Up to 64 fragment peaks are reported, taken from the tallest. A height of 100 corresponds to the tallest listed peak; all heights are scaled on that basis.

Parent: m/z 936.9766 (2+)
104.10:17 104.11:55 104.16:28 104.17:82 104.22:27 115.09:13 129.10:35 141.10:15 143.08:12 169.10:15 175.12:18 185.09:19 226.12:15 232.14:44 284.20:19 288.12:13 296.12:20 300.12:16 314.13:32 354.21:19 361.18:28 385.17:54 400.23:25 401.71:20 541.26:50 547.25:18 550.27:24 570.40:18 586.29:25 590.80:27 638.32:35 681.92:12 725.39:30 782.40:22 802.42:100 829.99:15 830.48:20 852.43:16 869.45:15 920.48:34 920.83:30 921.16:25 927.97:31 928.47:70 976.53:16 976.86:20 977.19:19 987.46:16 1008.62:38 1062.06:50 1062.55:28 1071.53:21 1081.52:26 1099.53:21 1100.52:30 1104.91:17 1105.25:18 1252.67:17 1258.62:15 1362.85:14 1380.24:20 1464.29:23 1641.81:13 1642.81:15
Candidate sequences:
* GIIANESALSDVRGEEGR (90%)
Modifications: none; Share of listed intensity explained: 28%; From protein: Citrate synthase (Amuc_1572, B2ULK6); Residues: 18-35; Organism: Akkermansia muciniphila; Precursor neutral mass: 1871.939 Da
Explained peaks: 175.12 is y1; 232.14 is y2; 284.20 is b3; 288.12 is ESA internal; 361.18 is y3; 547.25 is y5; 586.29 is y11-17^2; 638.32 is y12^2; 802.42 is y7; 927.97 is prec-18^2; 928.47 is prec-17^2; 1071.53 is b11; 1100.52 is y10-17; 1641.81 is b16; 1642.81 is b16 13C

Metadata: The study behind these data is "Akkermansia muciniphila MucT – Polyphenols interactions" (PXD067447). Organism(s): Akkermansia muciniphila ATCC BAA-835. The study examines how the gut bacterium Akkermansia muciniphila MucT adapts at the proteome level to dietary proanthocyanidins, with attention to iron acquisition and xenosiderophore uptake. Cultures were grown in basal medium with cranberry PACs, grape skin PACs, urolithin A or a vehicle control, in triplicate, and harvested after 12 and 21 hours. Sample conditions: strain: MucT (ATCC BAA-835); material: cells; medium: basal medium; treatment: vehicle control; time: 12 h. The digestion used trypsin. The spectra come from Orbitrap Exploris 480, and fragmentation was by HCD.